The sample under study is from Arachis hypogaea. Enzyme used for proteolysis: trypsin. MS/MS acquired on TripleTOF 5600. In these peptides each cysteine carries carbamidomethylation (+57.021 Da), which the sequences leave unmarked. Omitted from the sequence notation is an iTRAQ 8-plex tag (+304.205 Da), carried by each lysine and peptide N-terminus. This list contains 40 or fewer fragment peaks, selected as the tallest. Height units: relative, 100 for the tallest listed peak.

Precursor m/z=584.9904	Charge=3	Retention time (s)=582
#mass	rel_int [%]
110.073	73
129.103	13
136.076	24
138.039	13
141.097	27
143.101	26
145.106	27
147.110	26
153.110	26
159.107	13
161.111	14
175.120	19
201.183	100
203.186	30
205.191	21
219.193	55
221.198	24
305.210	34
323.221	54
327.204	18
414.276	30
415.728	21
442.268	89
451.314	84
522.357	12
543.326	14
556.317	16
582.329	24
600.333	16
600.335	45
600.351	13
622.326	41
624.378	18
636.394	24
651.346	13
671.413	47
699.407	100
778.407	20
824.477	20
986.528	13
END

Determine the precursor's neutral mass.
The calculation (m/z − 1.00728) × 3 returns 1751.949 Da.

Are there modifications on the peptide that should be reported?
No modification to report.

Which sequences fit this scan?
HTGVMVGMGQK (confidence 0.99)

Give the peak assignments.
110.07 Imm-H, 305.21 whole tag, 414.28 a1, 415.73 b5++, 442.27 b1, 451.31 y1, 543.33 b2, 582.33 b3-H2O, 600.34 b3, 636.39 y3, 671.41 a4, 699.41 b4, 986.53 b7